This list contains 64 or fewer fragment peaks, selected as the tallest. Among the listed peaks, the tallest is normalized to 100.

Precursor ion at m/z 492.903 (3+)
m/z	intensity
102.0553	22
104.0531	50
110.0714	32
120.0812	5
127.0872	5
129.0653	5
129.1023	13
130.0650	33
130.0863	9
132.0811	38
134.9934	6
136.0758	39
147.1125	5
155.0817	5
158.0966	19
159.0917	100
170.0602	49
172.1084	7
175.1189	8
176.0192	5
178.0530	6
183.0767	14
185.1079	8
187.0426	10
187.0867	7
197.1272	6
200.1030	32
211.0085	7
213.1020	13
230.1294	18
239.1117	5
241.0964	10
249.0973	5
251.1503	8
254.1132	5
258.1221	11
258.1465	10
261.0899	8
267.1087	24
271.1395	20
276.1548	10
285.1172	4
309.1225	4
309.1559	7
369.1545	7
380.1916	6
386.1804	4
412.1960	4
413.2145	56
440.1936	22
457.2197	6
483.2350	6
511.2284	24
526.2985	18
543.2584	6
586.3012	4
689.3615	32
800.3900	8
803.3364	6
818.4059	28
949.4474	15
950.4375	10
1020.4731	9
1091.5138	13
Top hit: WAQAAMEYIHEK
How sure: uncertain, 50%
Lower-ranked matches: WAQAAMEYLHEK (uncertain, 50%)
These differ only by I and L, which have the same mass.
Peaks accounted for, taking the likeliest candidate:
102.0553	22	E immonium
104.0531	50	M immonium
110.0714	32	H immonium
120.0812	5	?
127.0872	5	?
129.0653	5	?
129.1023	13	y1-H2O
130.0650	33	?
130.0863	9	y1-NH3
132.0811	38	?
134.9934	6	?
136.0758	39	Y immonium
147.1125	5	y1
155.0817	5	?
158.0966	19	?
159.0917	100	W immonium
170.0602	49	?
172.1084	7	internal AQ-CO
175.1189	8	?
176.0192	5	?
178.0530	6	?
183.0767	14	?
185.1079	8	?
187.0426	10	?
187.0867	7	?
197.1272	6	?
200.1030	32	internal AQ
211.0085	7	?
213.1020	13	?
230.1294	18	a2
239.1117	5	internal HE-CO
241.0964	10	?
249.0973	5	internal HE-H2O
251.1503	8	internal IH
254.1132	5	?
258.1221	11	b2
258.1465	10	y2-H2O
261.0899	8	internal ME
267.1087	24	internal HE
271.1395	20	internal AQA
276.1548	10	y2
285.1172	4	?
309.1225	4	?
309.1559	7	?
369.1545	7	b3-NH3
380.1916	6	internal IHE
386.1804	4	b3
412.1960	4	?
413.2145	56	y3
440.1936	22	b4-NH3
457.2197	6	b4
483.2350	6	?
511.2284	24	b5-NH3
526.2985	18	y4
543.2584	6	internal EYIH
586.3012	4	?
689.3615	32	y5
800.3900	8	y6-H2O
803.3364	6	?
818.4059	28	y6
949.4474	15	y7
950.4375	10	?
1020.4731	9	y8
1091.5138	13	y9

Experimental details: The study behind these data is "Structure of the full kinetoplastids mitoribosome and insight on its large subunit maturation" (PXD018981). The study's record names Leishmania tarentolae and Trypanosoma cruzi cruzi. The proteins underwent trypsin digestion. The mass spectrometer used for acquisition was Q Exactive.